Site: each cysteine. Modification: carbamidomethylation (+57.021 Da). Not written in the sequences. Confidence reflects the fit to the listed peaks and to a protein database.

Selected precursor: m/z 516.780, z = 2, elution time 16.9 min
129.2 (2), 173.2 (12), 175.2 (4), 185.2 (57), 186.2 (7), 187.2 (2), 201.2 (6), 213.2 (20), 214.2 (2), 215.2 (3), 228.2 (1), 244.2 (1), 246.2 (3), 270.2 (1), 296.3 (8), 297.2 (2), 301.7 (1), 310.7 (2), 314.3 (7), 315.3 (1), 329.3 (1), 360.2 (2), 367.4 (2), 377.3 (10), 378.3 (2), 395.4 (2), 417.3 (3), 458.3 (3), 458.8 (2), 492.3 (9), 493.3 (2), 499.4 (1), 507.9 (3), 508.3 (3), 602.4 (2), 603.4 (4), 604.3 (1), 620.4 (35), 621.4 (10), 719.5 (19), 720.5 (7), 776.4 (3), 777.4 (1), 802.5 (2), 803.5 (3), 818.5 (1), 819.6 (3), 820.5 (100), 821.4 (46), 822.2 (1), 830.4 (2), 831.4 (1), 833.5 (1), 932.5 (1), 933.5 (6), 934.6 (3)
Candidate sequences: {"VITVQDMAR": "99%"}
Modified residues: none
Theoretical neutral mass: 1031.5434 Da
Matched intensity: 83%
Species: Nitrosopumilus maritimus
Measured neutral mass: 1031.545 Da
Identified fragments:
129.2 2 ?
173.2 12 ?
175.2 4 y1
185.2 57 a2
186.2 7 ?
187.2 2 ?
201.2 6 ?
213.2 20 b2
214.2 2 ?
215.2 3 ?
228.2 1 ?
244.2 1 ?
246.2 3 y2
270.2 1 ?
296.3 8 b3-H2O
297.2 2 ?
301.7 1 ?
310.7 2 ?
314.3 7 b3
315.3 1 ?
329.3 1 ?
360.2 2 ?
367.4 2 ?
377.3 10 y3
378.3 2 y3 M+1
395.4 2 b4-H2O
417.3 3 ?
458.3 3 y8-H2O^2
458.8 2 ?
492.3 9 y4
493.3 2 y4 M+1
499.4 1 ?
507.9 3 precursor-H2O^2
508.3 3 ?
602.4 2 y5-H2O
603.4 4 y5-NH3
604.3 1 y5-NH3 M+1
620.4 35 y5
621.4 10 y5 M+1
719.5 19 y6
720.5 7 y6 M+1
776.4 3 ?
777.4 1 ?
802.5 2 ?
803.5 3 y7-NH3
818.5 1 ?
819.6 3 ?
820.5 100 y7
821.4 46 y7 M+1
822.2 1 ?
830.4 2 ?
831.4 1 ?
833.5 1 ?
932.5 1 ?
933.5 6 y8
934.6 3 y8 M+1

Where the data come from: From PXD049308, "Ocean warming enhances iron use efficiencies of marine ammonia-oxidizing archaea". The sample is from Nitrosopumilus maritimus SCM1. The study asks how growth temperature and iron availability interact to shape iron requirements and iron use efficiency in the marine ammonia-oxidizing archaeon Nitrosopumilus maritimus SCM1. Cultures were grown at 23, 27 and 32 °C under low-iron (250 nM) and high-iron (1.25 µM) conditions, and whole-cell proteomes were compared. Sample details: strain: SCM1; material: whole cells; medium: trace metal clean medium with 1 mM ammonia. Digest: trypsin. MS/MS acquired on Orbitrap Fusion. Fragment masses are of low resolution, good to about 0.5 m/z.